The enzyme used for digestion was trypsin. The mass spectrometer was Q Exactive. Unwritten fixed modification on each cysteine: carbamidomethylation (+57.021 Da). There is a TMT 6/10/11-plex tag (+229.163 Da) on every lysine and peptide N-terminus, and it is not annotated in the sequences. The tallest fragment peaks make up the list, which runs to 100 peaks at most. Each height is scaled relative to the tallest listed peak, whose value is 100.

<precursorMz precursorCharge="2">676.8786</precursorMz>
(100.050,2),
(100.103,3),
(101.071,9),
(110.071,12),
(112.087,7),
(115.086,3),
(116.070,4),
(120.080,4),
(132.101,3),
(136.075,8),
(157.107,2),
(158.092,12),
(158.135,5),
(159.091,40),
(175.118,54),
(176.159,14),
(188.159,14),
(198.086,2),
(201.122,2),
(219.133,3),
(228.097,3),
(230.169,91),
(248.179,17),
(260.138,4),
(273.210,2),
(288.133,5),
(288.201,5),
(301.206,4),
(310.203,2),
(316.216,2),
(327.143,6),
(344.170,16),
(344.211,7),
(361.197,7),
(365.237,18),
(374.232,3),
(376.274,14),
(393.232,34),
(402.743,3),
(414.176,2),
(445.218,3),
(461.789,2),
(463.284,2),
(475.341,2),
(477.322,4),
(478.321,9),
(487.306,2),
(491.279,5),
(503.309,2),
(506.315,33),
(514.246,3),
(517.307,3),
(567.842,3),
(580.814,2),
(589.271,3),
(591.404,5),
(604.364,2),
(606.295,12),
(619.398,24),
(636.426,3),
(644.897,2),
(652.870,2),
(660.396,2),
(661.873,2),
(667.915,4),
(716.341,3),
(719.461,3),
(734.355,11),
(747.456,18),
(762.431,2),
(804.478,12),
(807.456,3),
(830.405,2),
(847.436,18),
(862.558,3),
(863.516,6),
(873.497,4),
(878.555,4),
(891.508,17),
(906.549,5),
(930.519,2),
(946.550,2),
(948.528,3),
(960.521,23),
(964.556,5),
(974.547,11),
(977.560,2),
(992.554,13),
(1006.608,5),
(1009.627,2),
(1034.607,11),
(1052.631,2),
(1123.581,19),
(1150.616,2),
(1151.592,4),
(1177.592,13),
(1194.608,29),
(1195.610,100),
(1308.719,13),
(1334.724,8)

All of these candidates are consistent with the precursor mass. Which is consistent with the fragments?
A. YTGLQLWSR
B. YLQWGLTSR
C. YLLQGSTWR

Pick C, YLLQGSTWR.

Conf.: 99%
Marked peaks: 101.071 imm Q; 112.087 imm R-NH3; 136.075 imm Y; 157.107 y_1-H2O; 158.092 y_1-NH3; 159.091 imm W; 175.118 y_1; 230.169 intact tag; 260.138 internal-TW-CO; 288.133 internal-TW; 344.170 y_2-NH3; 361.197 y_2; 365.237 a_1; 393.232 b_1; 445.218 y_3-NH3; 478.321 a_2; 506.315 b_2; 589.271 y_5-NH3; 591.404 a_3; 606.295 y_5; 619.398 b_3; 716.341 y_6-H2O; 719.461 a_4; 734.355 y_6; 747.456 b_4; 804.478 b_5; 830.405 y_7-NH3; 847.436 y_7; 863.516 a_6; 873.497 b_6-H2O; 891.508 b_6; 960.521 y_8; 964.556 a_7; 974.547 b_7-H2O; 992.554 b_7